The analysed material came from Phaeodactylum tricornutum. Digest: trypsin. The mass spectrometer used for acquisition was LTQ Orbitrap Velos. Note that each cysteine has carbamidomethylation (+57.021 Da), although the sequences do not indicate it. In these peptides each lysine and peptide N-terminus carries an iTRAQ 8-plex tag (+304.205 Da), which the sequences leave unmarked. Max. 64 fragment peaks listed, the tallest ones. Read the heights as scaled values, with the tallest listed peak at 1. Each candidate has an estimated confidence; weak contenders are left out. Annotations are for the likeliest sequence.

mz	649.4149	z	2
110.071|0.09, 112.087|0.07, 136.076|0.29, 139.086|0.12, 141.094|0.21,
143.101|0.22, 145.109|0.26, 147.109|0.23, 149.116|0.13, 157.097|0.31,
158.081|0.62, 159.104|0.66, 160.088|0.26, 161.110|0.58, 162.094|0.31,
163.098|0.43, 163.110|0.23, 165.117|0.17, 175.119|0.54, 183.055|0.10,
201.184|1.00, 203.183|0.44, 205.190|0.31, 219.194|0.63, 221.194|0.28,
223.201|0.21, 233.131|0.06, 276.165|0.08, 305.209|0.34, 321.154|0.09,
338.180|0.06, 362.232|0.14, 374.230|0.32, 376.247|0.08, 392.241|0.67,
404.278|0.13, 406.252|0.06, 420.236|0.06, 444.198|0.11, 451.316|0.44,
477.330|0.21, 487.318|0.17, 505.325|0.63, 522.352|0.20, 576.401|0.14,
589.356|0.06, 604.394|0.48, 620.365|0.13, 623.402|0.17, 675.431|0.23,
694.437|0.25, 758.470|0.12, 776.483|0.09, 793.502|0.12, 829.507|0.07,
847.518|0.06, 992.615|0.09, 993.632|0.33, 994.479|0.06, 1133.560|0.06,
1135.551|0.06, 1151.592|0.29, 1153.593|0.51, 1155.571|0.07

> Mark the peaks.
intact tag = 305.209, b_1 = 392.241, y_1 = 451.316, a_2 = 477.330, b_2-H2O = 487.318, b_2 = 505.325, y_2 = 522.352, a_3 = 576.401, b_3 = 604.394, y_3 = 623.402, b_4 = 675.431, y_4 = 694.437, b_5-H2O = 758.470, b_5 = 776.483, y_5 = 793.502, b_6-H2O = 829.507, b_6 = 847.518

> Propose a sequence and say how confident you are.
SLVATAK
P(correct): 99%

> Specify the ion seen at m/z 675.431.
m/z 675.431 corresponds to b_4, i.e. the first 4 residues (SLVA), charge 1+.

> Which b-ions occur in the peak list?
b1, b2, b3, b4, b5 and b6.